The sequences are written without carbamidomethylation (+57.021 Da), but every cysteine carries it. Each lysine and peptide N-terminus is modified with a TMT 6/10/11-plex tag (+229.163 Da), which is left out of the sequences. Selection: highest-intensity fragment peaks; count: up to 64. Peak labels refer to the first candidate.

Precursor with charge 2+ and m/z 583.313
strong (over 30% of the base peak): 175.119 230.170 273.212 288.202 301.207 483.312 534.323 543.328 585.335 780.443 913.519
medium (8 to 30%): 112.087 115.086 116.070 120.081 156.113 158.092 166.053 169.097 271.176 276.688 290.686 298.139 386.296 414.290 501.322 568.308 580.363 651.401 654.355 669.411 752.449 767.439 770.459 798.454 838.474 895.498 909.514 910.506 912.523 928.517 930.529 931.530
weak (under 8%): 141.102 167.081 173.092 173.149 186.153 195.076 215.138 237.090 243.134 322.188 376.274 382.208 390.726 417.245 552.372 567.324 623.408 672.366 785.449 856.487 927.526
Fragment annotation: y1 (175.119), y2 (288.202), y3 (417.245), y5 (585.335), b1 (301.207), b2 (414.290), y1-NH3 (158.092), y2-NH3 (271.176), y5-H2O (567.324), y5-NH3 (568.308), y6-H3PO4 (654.355), y7-H3PO4 (767.439), b3-H3PO4 (483.312), b4-H3PO4 (580.363), b5-H3PO4 (651.401), b6-H3PO4 (780.443), a1 (273.212), a2 (386.296), p-H3PO4²⁺ (534.323), int PA-CO (141.102), int PA (169.097), int EL-CO (215.138), int EL (243.134), int PAE (298.139), immonium R-NH3 (112.087), intact tag (230.170)
Candidates, best first:
  ALS[Phospho]PAELR (0.99)
Mods: phosphorylation on S3; Elemental formula: C45[13C]4H86N12[15N]O17P; Calculated mass: 1164.6107 Da; Backbone bonds with an ion: 6 of 7

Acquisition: The sample under study is from Homo sapiens. Proteins were cut into peptides with trypsin. Spectra were acquired on Q Exactive.